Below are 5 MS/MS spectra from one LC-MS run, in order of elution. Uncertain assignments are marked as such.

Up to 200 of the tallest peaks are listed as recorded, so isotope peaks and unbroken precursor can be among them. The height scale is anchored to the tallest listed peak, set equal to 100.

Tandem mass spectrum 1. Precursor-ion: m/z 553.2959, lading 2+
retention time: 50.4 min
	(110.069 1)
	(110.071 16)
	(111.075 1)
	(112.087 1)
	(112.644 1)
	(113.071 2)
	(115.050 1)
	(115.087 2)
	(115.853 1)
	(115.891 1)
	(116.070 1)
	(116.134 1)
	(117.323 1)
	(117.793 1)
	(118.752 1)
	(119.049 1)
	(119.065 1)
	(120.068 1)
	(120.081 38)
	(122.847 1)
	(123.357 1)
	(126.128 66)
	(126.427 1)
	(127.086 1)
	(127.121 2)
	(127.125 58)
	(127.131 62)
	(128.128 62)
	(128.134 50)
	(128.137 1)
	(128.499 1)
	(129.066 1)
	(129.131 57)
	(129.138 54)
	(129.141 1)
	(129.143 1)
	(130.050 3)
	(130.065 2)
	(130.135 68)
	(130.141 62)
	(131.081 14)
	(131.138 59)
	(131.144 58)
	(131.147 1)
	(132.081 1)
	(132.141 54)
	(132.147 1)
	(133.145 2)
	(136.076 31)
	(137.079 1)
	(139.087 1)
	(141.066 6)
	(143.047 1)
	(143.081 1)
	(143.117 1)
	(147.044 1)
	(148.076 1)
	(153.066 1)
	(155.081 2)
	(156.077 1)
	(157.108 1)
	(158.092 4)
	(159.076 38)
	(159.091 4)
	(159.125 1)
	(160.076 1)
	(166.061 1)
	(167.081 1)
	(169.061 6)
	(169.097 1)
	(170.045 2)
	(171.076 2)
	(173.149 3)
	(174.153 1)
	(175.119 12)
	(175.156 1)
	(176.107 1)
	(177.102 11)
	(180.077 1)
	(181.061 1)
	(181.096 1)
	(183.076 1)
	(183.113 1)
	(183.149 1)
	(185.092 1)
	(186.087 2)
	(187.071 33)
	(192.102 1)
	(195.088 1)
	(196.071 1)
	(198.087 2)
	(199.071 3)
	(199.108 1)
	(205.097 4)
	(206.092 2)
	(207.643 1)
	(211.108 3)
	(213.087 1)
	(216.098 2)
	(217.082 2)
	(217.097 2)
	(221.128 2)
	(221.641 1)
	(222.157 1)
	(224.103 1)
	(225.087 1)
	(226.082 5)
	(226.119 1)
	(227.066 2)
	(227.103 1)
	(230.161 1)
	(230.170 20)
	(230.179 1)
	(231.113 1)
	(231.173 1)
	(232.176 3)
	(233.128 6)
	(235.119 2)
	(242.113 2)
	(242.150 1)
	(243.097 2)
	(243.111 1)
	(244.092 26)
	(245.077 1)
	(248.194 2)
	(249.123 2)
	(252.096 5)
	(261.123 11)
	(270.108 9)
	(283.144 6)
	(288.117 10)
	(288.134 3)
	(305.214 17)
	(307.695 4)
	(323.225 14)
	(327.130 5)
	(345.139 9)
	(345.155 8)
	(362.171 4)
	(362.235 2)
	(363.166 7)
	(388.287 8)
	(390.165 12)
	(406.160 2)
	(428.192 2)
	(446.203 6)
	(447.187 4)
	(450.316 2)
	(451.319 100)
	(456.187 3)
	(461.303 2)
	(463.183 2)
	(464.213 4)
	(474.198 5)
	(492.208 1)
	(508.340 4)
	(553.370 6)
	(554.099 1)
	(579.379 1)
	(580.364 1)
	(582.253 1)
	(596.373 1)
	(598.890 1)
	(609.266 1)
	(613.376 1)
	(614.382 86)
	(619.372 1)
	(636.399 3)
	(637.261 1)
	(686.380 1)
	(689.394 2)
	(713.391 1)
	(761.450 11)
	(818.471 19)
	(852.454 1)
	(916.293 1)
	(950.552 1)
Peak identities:
451.319 y1+ +K(tmtpro)
614.382 y2+ +Y
761.450 y3+ +F
818.471 y4+ +G
159.076 b2+ +TG
288.117 b3+ +E
345.139 b4+ +G
492.208 b5+ +F
596.373 y2-H2O+
141.066 b2-H2O+
270.108 b3-H2O+
327.130 b4-H2O+
474.198 b5-H2O+
637.261 b6-H2O+
464.213 a5+
169.061 int(GE-H2O)
177.102 int(GF-CO)
187.071 int(GE)
205.097 int(GF)
226.082 int(GEG-H2O)
244.092 int(GEG)
120.081 imm F
136.076 imm Y
305.214 intact tag
126.128 reporter
127.121 reporter
127.125 reporter
127.131 reporter
128.128 reporter
128.134 reporter
128.137 reporter
129.131 reporter
129.138 reporter
129.141 reporter
129.143 reporter
130.135 reporter
130.141 reporter
131.138 reporter
131.144 reporter
131.147 reporter
132.141 reporter
132.147 reporter
133.145 reporter
137.079 imm Y isotope
Likeliest peptide: TGEGFYK(tmtpro) [95%]
Mass error: -0.3 ppm | Matched intensity: 79% | Bond coverage: 5 of 6 | Source protein: Hydroxyacyl-coenzyme A dehydrogenase, mitochondrial (Hadh, Q61425) | Protein positions: 306-312

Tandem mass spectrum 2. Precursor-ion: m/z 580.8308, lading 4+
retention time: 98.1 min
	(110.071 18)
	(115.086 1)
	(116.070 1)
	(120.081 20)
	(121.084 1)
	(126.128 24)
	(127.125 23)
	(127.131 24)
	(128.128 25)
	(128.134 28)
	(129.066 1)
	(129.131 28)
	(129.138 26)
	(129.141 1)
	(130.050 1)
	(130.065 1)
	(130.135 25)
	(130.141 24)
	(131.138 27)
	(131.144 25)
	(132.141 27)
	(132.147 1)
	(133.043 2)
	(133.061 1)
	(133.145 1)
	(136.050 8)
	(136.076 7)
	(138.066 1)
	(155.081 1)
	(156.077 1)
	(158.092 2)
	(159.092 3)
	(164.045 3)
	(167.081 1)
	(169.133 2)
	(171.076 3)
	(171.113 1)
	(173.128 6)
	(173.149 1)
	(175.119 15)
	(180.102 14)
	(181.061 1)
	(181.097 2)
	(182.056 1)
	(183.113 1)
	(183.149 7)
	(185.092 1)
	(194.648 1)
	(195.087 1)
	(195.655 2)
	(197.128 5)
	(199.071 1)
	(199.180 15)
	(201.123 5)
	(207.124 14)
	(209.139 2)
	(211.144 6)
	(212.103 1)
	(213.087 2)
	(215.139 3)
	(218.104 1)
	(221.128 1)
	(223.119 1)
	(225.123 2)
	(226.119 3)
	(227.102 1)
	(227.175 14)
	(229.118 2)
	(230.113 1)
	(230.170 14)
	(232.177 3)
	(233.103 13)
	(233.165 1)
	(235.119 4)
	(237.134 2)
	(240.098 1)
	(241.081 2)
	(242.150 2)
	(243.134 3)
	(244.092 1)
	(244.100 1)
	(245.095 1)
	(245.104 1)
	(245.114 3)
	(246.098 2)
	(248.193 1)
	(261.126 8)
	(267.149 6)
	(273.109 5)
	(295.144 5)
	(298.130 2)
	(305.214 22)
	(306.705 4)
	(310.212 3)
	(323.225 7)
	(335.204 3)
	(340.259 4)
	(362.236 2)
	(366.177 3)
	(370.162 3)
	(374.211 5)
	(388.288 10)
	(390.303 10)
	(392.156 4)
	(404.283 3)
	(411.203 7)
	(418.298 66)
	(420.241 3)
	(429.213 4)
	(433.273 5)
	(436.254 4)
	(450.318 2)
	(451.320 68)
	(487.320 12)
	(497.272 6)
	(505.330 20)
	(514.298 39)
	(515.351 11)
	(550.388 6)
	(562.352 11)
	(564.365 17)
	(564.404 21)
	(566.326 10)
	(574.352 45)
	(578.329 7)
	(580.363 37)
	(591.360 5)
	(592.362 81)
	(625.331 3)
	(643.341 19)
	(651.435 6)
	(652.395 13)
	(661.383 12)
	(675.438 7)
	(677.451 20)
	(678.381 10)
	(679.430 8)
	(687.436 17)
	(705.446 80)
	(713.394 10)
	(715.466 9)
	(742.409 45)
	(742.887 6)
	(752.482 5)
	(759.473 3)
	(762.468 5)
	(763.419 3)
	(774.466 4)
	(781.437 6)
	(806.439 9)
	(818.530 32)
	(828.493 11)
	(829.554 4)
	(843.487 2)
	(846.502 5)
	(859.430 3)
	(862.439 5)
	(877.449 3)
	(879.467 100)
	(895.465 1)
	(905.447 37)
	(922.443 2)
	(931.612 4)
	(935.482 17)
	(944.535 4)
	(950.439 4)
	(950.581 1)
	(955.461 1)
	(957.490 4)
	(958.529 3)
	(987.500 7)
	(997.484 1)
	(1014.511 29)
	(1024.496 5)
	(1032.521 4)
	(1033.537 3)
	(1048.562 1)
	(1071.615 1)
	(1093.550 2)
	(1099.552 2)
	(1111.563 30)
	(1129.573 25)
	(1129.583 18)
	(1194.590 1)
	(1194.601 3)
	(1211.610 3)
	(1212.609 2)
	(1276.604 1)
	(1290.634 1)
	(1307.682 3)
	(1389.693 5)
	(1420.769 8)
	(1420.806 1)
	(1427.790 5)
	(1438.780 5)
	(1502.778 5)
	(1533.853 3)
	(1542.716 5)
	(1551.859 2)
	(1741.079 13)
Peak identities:
175.119 y1+ +R
514.298 y4+ +PLE
643.341 y5+ +E
742.409 y6+ +V
879.467 y7+ +H
1032.521 y8+ +H(ox)
1129.573 y9+ +P
1276.604 y10+ +M(ox)
1389.693 y11+ +L
1502.778 y12+ +I
418.298 b1+ +(tmtpro)-L
505.330 b2+ +S
592.362 b3+ +S
705.446 b4+ +L
818.530 b5+ +I
931.612 b6+ +I
158.092 y1-NH3+
497.272 y4-NH3+
625.331 y5-H2O+
862.439 y7-NH3+
1014.511 y8-H2O+
1111.563 y9-H2O+
1212.609 y10-CH4SO+
1438.780 y12-CH4SO+
742.887 y12-H2O++
1551.859 y13-CH4SO+
487.320 b2-H2O+
574.352 b3-H2O+
687.436 b4-H2O+
390.303 a1+
564.365 a3+
677.451 a4+
173.128 int(SL-CO)
183.113 int(SL-H2O)
183.149 int(PL-CO)
199.180 int(LI-CO)
201.123 int(SL)
209.139 int(HV-CO)
211.144 int(PL)
215.139 int(LE-CO)
225.123 int(LE-H2O)
227.102 int(EP)
227.175 int(LI)
229.118 int(VE)
237.134 int(HV)
243.134 int(LE)
245.095 int(M(ox)P)
261.126 int(LM(ox))
340.259 int(LII)
366.177 int(HVE)
374.211 int(ILM(ox))
110.071 imm H
305.214 intact tag
126.128 reporter
127.125 reporter
127.131 reporter
128.128 reporter
128.134 reporter
129.131 reporter
129.138 reporter
129.141 reporter
130.135 reporter
130.141 reporter
131.138 reporter
131.144 reporter
132.141 reporter
132.147 reporter
133.145 reporter
Likeliest peptide: (tmtpro)-LSSLIILM(ox)PH(ox)HVEPLER [75%]; alternatively another sequence or form [25%]

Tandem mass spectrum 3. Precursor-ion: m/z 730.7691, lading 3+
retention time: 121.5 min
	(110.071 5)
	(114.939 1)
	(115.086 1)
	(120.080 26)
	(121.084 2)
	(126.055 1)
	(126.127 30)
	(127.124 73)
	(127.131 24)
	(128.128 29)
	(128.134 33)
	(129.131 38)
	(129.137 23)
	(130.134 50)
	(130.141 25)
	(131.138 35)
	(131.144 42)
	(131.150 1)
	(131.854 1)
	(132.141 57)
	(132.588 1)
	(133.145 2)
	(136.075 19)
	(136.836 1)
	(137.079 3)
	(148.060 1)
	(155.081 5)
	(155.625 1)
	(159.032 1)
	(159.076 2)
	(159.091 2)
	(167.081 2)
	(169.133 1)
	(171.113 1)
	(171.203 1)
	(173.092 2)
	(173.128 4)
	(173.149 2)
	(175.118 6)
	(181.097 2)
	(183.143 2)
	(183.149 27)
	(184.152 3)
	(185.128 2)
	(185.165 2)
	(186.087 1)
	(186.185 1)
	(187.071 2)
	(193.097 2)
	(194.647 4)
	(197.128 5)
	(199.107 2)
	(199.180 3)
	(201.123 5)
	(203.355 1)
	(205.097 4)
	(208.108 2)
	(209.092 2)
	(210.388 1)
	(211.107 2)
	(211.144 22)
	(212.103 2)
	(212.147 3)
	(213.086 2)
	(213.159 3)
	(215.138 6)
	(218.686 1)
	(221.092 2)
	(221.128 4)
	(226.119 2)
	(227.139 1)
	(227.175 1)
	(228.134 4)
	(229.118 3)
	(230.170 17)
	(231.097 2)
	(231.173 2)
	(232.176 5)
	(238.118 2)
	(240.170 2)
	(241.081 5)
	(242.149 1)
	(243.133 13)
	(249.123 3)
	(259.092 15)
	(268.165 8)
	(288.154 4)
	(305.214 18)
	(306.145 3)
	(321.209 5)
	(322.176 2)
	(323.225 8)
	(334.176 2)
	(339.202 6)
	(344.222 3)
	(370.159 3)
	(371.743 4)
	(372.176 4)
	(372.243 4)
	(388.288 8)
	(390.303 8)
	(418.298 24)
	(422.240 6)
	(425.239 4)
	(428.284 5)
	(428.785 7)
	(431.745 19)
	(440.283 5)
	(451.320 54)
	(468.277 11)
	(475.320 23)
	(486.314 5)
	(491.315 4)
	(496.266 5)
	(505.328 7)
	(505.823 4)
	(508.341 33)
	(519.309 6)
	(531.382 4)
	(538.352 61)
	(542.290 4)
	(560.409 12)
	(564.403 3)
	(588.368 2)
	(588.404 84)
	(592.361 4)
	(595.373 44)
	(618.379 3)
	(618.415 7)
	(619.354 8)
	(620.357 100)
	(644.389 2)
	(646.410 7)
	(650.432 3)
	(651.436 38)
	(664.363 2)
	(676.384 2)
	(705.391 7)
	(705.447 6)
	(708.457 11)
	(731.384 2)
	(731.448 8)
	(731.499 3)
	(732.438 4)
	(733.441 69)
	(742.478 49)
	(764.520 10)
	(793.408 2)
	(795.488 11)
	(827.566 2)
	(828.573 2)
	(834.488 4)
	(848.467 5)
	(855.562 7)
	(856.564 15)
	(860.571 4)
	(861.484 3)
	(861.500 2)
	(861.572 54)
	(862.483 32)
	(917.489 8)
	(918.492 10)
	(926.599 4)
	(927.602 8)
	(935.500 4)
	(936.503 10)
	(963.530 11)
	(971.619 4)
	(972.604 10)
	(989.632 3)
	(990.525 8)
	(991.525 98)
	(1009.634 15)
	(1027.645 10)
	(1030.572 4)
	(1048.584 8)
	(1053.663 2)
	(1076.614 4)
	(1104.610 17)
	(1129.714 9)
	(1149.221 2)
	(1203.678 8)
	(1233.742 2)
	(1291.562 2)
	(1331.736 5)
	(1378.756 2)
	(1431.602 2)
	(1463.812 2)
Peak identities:
451.320 y1+ +K(tmtpro)
508.341 y2+ +G
595.373 y3+ +S
708.457 y4+ +L
795.488 y5+ +S
418.298 b1+ +(tmtpro)-L
475.320 b2+ +G
588.404 b3+ +L
742.478 b5+ +PG
855.562 b6+ +L
926.599 b7+ +A
1027.645 b8+ +T
491.315 y2-NH3+
1009.634 b8-H2O+
1463.812 b12-H2O+
390.303 a1+
560.409 a3+
827.566 a6+
242.149 int(GLA)
268.165 int(GLP)
288.154 int(SLS)
306.145 int(TFG)
339.202 int(PGLA)
120.080 imm F
136.075 imm Y
305.214 intact tag
126.127 reporter
127.124 reporter
127.131 reporter
128.128 reporter
128.134 reporter
129.131 reporter
129.137 reporter
130.134 reporter
130.141 reporter
131.138 reporter
131.144 reporter
131.150 reporter
132.141 reporter
133.145 reporter
121.084 imm F isotope
137.079 imm Y isotope
828.573 a6+ isotope
856.564 b6+ isotope
927.602 b7+ isotope
Likeliest peptide: (tmtpro)-LGLPGLATFGYSLSGK(tmtpro) selected as M+1 [99%]
Matched intensity: 48% | Bond coverage: 12 of 15 | Source protein: Integrin alpha-3 (Itga3, Q62470) | Protein positions: 423-438

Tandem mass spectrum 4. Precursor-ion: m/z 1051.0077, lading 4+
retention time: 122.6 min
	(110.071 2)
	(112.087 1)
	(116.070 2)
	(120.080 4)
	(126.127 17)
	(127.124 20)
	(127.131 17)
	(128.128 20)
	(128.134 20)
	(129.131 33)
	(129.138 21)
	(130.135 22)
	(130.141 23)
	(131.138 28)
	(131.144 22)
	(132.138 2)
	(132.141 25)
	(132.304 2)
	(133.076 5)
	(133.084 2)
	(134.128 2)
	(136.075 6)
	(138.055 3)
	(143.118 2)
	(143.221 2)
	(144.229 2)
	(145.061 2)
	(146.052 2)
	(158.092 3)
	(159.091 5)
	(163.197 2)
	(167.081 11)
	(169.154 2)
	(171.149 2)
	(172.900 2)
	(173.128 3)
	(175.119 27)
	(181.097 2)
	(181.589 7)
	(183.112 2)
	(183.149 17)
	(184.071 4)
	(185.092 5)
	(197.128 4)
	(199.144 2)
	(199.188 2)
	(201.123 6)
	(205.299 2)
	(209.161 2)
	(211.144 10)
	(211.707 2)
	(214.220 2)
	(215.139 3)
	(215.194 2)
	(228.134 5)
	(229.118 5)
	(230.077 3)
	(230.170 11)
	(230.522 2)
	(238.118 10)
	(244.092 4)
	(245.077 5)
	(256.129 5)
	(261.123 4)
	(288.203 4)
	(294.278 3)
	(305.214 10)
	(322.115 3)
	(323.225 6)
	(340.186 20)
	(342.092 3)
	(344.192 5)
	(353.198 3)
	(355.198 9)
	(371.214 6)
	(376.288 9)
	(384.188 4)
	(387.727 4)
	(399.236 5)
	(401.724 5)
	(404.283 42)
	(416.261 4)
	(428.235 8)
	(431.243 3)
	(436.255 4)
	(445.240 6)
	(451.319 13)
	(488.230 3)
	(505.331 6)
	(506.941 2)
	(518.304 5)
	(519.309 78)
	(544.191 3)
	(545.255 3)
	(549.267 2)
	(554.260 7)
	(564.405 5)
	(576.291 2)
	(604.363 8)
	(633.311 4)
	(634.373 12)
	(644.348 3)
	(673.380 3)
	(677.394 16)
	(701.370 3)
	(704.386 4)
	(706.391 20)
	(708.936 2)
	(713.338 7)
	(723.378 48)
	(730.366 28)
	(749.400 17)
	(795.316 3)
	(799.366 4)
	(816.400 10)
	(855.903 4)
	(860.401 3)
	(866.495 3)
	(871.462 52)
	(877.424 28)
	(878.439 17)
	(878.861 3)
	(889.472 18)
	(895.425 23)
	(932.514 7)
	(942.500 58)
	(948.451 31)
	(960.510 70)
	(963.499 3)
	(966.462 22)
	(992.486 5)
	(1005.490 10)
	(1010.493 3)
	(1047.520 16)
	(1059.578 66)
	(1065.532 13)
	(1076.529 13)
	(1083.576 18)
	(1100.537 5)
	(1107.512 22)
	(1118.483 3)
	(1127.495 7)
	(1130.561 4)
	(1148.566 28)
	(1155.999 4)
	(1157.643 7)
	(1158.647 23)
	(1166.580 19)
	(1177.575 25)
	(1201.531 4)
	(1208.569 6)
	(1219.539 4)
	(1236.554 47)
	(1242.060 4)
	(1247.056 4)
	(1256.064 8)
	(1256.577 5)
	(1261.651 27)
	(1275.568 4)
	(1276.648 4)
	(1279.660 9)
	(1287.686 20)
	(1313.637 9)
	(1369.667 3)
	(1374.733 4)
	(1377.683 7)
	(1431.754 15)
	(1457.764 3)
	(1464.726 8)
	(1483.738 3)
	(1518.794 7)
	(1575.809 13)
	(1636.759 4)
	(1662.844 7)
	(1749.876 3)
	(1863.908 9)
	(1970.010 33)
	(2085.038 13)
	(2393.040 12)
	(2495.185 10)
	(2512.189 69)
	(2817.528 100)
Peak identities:
175.119 y1+ +R
288.203 y2+ +L
576.291 y5+ +AC(cam)G
633.311 y6+ +G
730.366 y7+ +P
1005.490 y9+ +QF
1076.529 y10+ +A
1177.575 y11+ +T
1276.648 y12+ +V
1377.683 y13+ +T
1464.726 y14+ +S
2085.038 y20+
1100.537 y21++ +D
1208.569 y23++ +SE
1313.637 y25++ +IP
404.283 b1+ +(tmtpro)-V
505.331 b2+ +T
634.373 b3+ +E
749.400 b4+ +D
878.439 b5+ +E
992.486 b6+ +N
1107.512 b7+ +D
1236.554 b8+ +E
158.092 y1-NH3+
488.230 y4-NH3+
713.338 y7-NH3+
860.401 y8-NH3+
2495.185 y24-H2O+
376.288 a1+
340.186 int(EPI)
112.087 imm R-NH3
120.080 imm F
305.214 intact tag
126.127 reporter
127.124 reporter
127.131 reporter
128.128 reporter
128.134 reporter
129.131 reporter
129.138 reporter
130.135 reporter
130.141 reporter
131.138 reporter
131.144 reporter
132.138 reporter
132.141 reporter
Likeliest peptide: (tmtpro)-VTEDENDEPIEIPSEDDGTVLLSTVTAQFPGAC(cam)GLR with a sodium ion in place of a proton (+21.982 Da); the site is not settled [90%]
Source protein: TAR DNA-binding protein 43 (Tardbp, Q921F2) | Protein positions: 7-42

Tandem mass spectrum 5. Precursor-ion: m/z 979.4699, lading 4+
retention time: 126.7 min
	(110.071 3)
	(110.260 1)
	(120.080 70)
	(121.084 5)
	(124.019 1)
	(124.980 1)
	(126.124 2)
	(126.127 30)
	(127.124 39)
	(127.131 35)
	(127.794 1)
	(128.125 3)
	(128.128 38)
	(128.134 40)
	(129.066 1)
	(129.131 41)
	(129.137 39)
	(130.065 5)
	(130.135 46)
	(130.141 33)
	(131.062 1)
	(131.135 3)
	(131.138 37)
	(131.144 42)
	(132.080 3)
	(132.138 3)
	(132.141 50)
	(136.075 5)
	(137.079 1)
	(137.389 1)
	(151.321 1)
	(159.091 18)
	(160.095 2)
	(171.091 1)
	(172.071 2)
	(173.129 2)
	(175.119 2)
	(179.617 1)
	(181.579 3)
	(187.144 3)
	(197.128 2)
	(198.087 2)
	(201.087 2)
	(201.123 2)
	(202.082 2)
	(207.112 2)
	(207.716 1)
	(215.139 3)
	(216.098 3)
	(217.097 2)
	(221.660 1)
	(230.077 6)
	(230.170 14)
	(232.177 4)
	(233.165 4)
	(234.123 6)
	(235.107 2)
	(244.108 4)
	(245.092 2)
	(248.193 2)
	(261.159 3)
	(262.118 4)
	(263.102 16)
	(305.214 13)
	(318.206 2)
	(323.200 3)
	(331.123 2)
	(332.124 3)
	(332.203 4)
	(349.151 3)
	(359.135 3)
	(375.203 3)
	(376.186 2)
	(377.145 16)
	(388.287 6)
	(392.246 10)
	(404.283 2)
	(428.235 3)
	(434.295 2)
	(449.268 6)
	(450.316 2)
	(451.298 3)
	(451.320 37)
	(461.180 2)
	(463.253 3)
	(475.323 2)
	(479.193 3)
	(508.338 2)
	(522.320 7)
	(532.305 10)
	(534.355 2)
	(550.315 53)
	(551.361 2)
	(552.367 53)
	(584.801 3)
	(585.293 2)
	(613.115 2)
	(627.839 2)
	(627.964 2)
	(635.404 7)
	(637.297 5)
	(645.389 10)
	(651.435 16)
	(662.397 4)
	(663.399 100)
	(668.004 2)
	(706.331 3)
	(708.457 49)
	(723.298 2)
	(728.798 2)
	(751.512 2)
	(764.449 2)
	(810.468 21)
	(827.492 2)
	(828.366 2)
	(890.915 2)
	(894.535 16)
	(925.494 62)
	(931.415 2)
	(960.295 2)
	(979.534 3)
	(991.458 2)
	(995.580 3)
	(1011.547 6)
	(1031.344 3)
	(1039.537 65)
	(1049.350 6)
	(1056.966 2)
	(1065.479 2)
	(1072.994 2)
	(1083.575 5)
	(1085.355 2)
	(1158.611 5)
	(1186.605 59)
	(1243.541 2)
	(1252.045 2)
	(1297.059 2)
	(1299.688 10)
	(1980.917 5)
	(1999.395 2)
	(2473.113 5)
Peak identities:
451.320 y1+ +K(tmtpro)
552.367 y2+ +T
651.435 y3+ +V
708.457 y4+ +G
894.535 y5+ +W
995.580 y6+ +T
1252.045 y19++
392.246 b1+ +(tmtpro)-S
449.268 b2+ +G
550.315 b3+ +T
663.399 b4+ +I
810.468 b5+ +F
925.494 b6+ +D
1039.537 b7+ +N
1186.605 b8+ +F
1299.688 b9+ +L
1980.917 b15+
2473.113 b19+
434.295 y1-NH3+
534.355 y2-H2O+
1243.541 y19-NH3++
532.305 b3-H2O+
645.389 b4-H2O+
522.320 a3+
635.404 a4+
1011.547 a7+
1158.611 a8+
172.071 int(GN)
173.129 int(VT-CO)
187.144 int(TI-CO)
197.128 int(TI-H2O)
198.087 int(TN-H2O)
201.087 int(EA)
201.123 int(VT)
202.082 int(DN-CO)
207.112 int(AY-CO)
215.139 int(TI)
216.098 int(TN)
230.077 int(DN)
233.165 int(IF-CO)
234.123 int(NF-CO)
235.107 int(AY)
244.108 int(WG)
261.159 int(IF)
262.118 int(NF)
263.102 int(FD)
375.203 int(NFL)
376.186 int(IFD)
377.145 int(FDN)
120.080 imm F
136.075 imm Y
159.091 imm W
305.214 intact tag
126.124 reporter
126.127 reporter
127.124 reporter
127.131 reporter
128.125 reporter
128.128 reporter
128.134 reporter
129.131 reporter
129.137 reporter
130.135 reporter
130.141 reporter
131.135 reporter
131.138 reporter
131.144 reporter
132.138 reporter
132.141 reporter
121.084 imm F isotope
137.079 imm Y isotope
160.095 imm W isotope
Likeliest peptide: (tmtpro)-SGTIFDNFLITNDEAYAEEFGNETWGVTK(tmtpro) with a calcium ion in place of two protons (+37.947 Da) (unlocalised) [90%]
Source protein: Calreticulin (Calr, P14211) | Protein positions: 323-351

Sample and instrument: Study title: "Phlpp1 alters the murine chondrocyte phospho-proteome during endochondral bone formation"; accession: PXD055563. This sample is of Mus musculus origin. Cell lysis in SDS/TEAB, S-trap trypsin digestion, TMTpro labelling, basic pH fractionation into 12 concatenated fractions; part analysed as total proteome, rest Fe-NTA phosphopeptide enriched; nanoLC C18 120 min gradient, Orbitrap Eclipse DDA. Experimental condition: material: chondrocytes; extract: total protein (unenriched); fraction: 06. Proteins were proteolysed with trypsin.